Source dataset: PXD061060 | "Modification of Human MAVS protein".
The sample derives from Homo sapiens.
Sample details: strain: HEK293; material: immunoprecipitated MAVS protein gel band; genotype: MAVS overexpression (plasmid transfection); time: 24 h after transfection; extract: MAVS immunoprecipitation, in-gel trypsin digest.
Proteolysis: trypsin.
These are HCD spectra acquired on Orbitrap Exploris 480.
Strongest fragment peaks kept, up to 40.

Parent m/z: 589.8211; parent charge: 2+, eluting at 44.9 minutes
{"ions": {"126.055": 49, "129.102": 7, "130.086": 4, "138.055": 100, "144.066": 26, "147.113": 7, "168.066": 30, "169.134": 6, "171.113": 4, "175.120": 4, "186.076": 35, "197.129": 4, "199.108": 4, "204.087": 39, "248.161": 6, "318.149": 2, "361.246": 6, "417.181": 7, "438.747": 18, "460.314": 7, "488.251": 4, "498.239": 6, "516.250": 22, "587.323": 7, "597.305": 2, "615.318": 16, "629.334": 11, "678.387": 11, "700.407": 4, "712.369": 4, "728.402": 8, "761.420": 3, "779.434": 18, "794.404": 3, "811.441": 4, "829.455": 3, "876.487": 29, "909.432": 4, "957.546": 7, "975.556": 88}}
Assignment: VPTSMVLTK with O-linked sugar of composition HexNAc1 (+203.079 Da); the site is not settled
Estimated confidence: highly likely, 90%
Neutral mass: 1177.628 Da
Assignments: y1-H2O = 129.102, y1-NH3 = 130.086, HexNAc fragment oxonium = 138.055, HexNAc fragment oxonium = 144.066, y1 = 147.113, HexNAc-2H2O oxonium = 168.066, a2 = 169.134, int PT-CO = 171.113, HexNAc-H2O oxonium = 186.076, b2 = 197.129, int PT = 199.108, HexNAc oxonium = 204.087, y2 = 248.161, int SMV = 318.149, y3 = 361.246, int PTSM = 417.181, y8 2+ = 438.747, y4 = 460.314, a5 = 488.251, b5-H2O = 498.239, b5 = 516.250, a6 = 587.323, b6-H2O = 597.305, b6 = 615.318, int PTSMVL = 629.334, y6 = 678.387, a7 = 700.407, b7 = 728.402, y7-H2O = 761.420, y7 = 779.434, b8-H2O = 811.441, b8 = 829.455, y8 = 876.487, Y0 = 975.556